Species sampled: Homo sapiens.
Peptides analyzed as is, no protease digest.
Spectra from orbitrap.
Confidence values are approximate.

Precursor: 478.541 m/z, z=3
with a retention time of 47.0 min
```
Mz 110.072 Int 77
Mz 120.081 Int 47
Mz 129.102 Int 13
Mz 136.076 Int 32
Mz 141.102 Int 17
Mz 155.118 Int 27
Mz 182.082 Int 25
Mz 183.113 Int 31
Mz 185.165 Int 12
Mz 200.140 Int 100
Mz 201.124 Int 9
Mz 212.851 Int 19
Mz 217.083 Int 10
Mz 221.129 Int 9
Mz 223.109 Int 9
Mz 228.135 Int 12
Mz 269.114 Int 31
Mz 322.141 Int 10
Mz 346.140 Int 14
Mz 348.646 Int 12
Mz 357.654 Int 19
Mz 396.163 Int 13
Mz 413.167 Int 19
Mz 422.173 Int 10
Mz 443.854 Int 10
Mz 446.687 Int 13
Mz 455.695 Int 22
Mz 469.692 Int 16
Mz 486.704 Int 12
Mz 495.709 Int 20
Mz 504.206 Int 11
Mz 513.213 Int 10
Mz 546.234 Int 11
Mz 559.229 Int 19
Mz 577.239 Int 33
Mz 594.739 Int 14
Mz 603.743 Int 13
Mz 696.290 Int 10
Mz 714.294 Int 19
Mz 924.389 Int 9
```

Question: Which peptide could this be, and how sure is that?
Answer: NLDTFEHGGGHSY, confident, 99%

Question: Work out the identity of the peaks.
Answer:
y1 182.082
y2 269.114
y6 577.239
y7 714.294
y7^2 357.654
y8^2 422.173
y9^2 495.709
y10^2 546.234
y11^2 603.743
b2 228.135
y6-H2O 559.229
y7-H2O 696.290
y7-H2O^2 348.646
y8-H2O^2 413.167
y9-H2O^2 486.704
y11-H2O^2 594.739
a2 200.140
internal DT 217.083
imm H 110.072
imm F 120.081
imm Y 136.076

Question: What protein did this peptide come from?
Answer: Transcription factor SOX-6 (SOX6, P35712), residues 349 to 361.

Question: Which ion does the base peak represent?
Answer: The ion a2 accounts for m/z 200.140: the first 2 residues (NL), charge 1+, minus CO.

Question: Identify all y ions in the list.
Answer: y1, y2, y6, y7, y8, y9, y10 and y11.

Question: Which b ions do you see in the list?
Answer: b2.